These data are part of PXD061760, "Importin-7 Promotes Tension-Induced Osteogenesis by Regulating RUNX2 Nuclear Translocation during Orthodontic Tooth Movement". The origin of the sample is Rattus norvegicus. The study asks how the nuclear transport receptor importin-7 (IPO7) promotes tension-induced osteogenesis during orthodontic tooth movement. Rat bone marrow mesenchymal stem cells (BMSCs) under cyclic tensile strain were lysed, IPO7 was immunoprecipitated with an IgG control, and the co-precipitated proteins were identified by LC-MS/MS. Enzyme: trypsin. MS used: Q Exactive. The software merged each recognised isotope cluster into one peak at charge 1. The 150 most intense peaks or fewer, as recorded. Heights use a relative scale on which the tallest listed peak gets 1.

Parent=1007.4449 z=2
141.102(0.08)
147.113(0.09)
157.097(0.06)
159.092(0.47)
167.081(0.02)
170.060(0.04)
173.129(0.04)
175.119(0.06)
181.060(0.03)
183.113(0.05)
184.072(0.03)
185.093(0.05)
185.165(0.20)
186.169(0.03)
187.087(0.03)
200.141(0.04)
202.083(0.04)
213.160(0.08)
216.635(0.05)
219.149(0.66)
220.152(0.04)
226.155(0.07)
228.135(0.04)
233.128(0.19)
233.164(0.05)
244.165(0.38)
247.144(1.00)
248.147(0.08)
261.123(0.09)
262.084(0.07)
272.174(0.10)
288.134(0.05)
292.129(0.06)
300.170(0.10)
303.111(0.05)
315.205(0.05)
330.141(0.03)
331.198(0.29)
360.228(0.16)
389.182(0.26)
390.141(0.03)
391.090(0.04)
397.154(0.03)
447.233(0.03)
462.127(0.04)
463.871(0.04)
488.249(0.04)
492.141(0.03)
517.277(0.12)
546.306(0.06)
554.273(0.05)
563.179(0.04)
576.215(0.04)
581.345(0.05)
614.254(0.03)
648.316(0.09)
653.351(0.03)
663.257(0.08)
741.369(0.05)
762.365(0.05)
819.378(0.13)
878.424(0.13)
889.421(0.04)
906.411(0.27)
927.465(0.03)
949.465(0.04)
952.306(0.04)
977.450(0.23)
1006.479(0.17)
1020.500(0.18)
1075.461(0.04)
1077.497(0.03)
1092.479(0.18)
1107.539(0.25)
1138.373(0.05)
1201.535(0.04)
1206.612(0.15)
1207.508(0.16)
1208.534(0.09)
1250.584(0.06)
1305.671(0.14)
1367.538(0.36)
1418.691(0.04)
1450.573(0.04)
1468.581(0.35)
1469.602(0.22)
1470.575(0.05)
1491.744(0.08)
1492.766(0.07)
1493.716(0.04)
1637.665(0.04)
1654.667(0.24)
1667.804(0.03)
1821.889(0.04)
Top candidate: VFIWTC[+57.0215]DDASGNMWSPK
Chance of being right: 99%
Elemental formula: C90H128N22O27S2
Mass error: -0.4 ppm
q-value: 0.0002
Protein: Protein SEC13 homolog (Sec13, Q5XFW8)
Order not shown by the fragments: V1-F2
Annotated peaks: 147.11 -> y1 | 244.17 -> y2 | 331.20 -> y3 | 517.28 -> y4 | 648.32 -> y5 | 762.37 -> y6 | 819.38 -> y7 | 906.41 -> y8 | 977.45 -> y9 | 1092.48 -> y10 | 1207.51 -> y11 | 1367.54 -> y12 | 1468.58 -> y13 | 1654.67 -> y14 | 247.14 -> b2 | 360.23 -> b3 | 546.31 -> b4 | 226.16 -> y2-H2O | 1450.57 -> y13-H2O | 219.15 -> a2 | 157.10 -> internal-SP-CO | 167.08 -> internal-SP-H2O | 185.09 -> internal-SP | 262.08 -> internal-TC[+57.0215] | 272.17 -> internal-IW-CO | 288.13 -> internal-WT | 300.17 -> internal-IW | 303.11 -> internal-GNM | 330.14 -> internal-ASGN | 390.14 -> internal-SGNM | 391.09 -> internal-C[+57.0215]DD | 462.13 -> internal-C[+57.0215]DDA | 492.14 -> internal-TC[+57.0215]DD | 159.09 -> Imm-W | 220.15 -> a2+i | 248.15 -> b2+i